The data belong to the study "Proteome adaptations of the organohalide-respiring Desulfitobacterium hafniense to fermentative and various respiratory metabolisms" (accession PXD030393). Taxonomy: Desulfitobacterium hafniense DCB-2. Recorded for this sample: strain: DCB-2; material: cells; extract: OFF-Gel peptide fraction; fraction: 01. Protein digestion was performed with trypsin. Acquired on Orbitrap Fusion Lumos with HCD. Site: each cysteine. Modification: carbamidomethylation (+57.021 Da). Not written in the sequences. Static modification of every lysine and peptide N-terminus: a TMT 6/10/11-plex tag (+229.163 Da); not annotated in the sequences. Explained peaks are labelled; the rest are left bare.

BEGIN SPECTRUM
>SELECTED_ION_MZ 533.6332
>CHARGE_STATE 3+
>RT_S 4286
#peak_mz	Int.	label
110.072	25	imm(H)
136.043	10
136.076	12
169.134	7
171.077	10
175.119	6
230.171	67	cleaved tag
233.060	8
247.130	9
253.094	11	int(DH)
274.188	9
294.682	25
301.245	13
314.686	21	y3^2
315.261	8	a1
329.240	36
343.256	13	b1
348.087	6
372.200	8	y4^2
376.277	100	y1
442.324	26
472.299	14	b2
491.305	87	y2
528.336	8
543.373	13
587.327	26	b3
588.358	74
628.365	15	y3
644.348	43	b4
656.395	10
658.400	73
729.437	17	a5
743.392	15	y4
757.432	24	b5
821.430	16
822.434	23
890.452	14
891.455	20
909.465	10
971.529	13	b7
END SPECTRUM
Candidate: LEN[Deamidated]GIVDHDK
ID confidence: almost certain, 99%
Mods: deamidation on N3
Chemical formula: C64[13C]8H117N15[15N]2O23
Cleavages seen: 9 of 9
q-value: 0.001
Observed mass: 1597.878 Da
Residues the ladder does not order: none